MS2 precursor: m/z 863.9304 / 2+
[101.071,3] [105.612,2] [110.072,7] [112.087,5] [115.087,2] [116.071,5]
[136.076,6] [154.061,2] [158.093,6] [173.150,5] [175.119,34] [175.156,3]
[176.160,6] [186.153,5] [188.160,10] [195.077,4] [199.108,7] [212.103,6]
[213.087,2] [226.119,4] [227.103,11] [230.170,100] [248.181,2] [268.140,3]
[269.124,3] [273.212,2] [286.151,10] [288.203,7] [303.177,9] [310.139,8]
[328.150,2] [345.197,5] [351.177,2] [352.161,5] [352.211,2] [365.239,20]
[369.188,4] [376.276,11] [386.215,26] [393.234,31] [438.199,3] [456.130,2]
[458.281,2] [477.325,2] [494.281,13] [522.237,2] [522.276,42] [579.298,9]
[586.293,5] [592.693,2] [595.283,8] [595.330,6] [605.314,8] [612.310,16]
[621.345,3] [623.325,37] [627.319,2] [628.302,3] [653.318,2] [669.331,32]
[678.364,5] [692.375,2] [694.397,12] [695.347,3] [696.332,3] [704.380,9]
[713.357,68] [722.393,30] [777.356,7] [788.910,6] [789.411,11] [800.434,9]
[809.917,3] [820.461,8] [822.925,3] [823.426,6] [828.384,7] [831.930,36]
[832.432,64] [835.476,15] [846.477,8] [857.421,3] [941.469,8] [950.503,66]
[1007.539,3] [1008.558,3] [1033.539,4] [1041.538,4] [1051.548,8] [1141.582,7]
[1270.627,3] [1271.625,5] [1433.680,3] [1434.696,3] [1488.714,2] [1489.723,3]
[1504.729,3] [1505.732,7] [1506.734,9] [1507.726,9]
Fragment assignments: 175.119 is y1 | 303.177 is y2 | 777.356 is y6 | 393.234 is b1 | 522.276 is b2 | 623.325 is b3 | 722.393 is b4 | 835.476 is b5 | 950.503 is b6 | 1051.548 is b7 | 158.093 is y1-NH3 | 286.151 is y2-NH3 | 386.215 is y3-CH4SO | 612.310 is y5-CH4SO | 713.357 is y6-CH4SO | 828.384 is y7-CH4SO | 941.469 is y8-CH4SO | 1141.582 is y10-CH4SO | 1270.627 is y11-CH4SO | 605.314 is b3-H2O | 704.380 is b4-H2O | 1033.539 is b7-H2O | 365.239 is a1 | 494.281 is a2 | 595.330 is a3 | 694.397 is a4 | 831.930 is prec-CH4SO++ | 310.139 is int. TPE-H2O | 328.150 is int. TPE | 101.071 is imm Q | 112.087 is imm R-NH3 | 136.076 is imm Y | 230.170 is tag ion | 832.432 is prec-CH4SO++ isotope
Peptide call: [TMT6plex]-YETVLDTPEM[Oxidation]QR
Probability correct: 0.90
Alternatives: [TMT6plex]-YETVLDTP[Oxidation]EMQR - 0.10
These differ only in where the modification sits.
Modified residues: a TMT 6/10/11-plex tag on the N-terminus and oxidation on M10
Molecular formula: C71[13C]4H120N17[15N]O26S
Calculated mass: 1725.8446 Da
Mass error: +0.9 ppm
Share of listed intensity explained: 69%
Measured neutral mass: 1725.846 Da
Specificity: one end was not made by the enzyme
Order taken from the database: P8-M10

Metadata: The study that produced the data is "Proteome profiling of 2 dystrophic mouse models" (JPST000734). Species: Mus musculus. Recorded for this sample: strain: C57BL/6 background; material: tibialis anterior muscle; health: mixed: healthy and Duchenne muscular dystrophy models; time: 80 weeks of age; multiplexed genotypes: wild type, mdx, mdx52 (3 mice each); fraction: IEF fraction 22. Proteolysis was carried out with trypsin. Acquired on Q Exactive with HCD.